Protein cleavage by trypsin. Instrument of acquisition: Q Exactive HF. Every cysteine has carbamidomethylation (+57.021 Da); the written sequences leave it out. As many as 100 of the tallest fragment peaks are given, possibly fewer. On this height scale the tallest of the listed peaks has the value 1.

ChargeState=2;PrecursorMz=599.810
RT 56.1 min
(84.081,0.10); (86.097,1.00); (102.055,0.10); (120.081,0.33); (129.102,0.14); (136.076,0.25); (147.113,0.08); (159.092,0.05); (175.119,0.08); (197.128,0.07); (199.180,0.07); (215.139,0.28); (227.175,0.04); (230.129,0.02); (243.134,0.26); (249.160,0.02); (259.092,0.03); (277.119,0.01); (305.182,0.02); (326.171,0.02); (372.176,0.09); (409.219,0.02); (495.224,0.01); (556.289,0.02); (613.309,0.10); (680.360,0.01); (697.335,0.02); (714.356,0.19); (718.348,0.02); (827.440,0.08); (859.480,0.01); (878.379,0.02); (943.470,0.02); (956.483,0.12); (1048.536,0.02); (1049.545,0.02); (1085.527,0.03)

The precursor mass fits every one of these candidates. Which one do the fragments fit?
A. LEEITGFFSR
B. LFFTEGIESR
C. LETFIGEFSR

LEEITGFFSR, labeled A. How many b and y ions match? 10 for A, 2 for B and 5 for C.

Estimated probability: 99%
Interpreted peaks: 86.097 immonium L/I; 120.081 immonium F; 215.139 a2; 243.134 b2; 714.356 y6; 956.483 y8; 613.309 y5; 102.055 immonium E; 372.176 b3; 827.440 y7; 175.119 y1; 259.092 EE internal; 1085.527 y9; 409.219 y3; 556.289 y4; 697.335 y6-NH3